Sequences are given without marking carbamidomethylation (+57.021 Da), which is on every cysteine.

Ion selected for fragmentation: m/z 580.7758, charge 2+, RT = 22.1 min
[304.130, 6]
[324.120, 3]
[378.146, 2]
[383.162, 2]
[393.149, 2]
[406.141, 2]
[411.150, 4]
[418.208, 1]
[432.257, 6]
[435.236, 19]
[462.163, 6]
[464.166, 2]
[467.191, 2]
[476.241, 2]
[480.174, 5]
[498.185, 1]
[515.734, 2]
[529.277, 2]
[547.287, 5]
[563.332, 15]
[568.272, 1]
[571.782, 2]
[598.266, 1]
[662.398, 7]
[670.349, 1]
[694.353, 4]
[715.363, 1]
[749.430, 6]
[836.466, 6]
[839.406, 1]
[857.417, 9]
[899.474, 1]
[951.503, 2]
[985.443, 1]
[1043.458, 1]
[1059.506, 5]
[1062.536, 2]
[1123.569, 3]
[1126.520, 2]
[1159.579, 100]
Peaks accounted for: {"y4": 432.257, "y5 +D": 547.287, "y6 +F": 694.353, "y7 +Y": 857.417, "b3 +T(-18.01)GY": 304.130, "b4 +Y": 467.191, "y5-H2O": 529.277, "y7-H2O": 839.406}
Best candidate: T(-18.01)GYYFDGISR
Conf.: 30%
Lower-ranked matches: -

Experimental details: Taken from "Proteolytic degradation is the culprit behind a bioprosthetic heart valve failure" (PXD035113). Source species: Homo sapiens. enzyme=trypsin. Spectra were acquired on maXis.